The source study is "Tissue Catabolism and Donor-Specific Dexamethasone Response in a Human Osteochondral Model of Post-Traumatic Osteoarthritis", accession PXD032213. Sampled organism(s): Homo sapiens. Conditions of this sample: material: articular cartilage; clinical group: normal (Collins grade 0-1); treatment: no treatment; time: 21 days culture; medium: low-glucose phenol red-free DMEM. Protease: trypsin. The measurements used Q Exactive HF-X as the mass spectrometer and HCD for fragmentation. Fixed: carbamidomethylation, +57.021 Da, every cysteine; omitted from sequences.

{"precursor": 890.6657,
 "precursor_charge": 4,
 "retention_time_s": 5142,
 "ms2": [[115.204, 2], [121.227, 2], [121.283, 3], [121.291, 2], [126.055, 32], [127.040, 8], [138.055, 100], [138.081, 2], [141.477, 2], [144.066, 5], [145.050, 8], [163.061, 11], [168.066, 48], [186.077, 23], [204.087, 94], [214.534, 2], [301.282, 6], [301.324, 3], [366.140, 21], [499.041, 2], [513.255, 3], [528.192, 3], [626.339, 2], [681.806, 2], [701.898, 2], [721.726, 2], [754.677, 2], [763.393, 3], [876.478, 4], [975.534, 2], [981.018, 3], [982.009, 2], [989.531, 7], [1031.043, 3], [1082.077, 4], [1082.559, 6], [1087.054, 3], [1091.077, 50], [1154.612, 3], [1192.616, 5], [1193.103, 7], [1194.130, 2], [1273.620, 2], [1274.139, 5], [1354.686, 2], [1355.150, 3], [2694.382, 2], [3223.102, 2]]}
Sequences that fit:
- NSFN[Glycan:HexNAc3Hex6]ISNLLVLHLSHNR (confidence 0.90)
Mods: an N-glycan of composition HexNAc3Hex6 on N4; Formula: C147H239N31O70; Mass error: +6.8 ppm; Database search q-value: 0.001; Observed mass: 3558.634 Da; Order not shown by the fragments: N1-I5, S6-L9, S14-R17
Matched peaks: HexNAc fragment = 138.055, HexNAc = 204.087, Y1^2 = 1091.077, HexNAc-2H2O = 168.066, HexNAc-H2O = 186.077, HexHexNAc = 366.140, Y0^2 = 989.531, HexNAc fragment = 144.066, Y2^2 = 1192.616, y7 = 876.478, y6 = 763.393, Hex2HexNAc = 528.192, y4 = 513.255, y8 = 975.534, Y4^2 = 1354.686, Y3^2 = 1273.620, y12^2 = 701.898, y5 = 626.339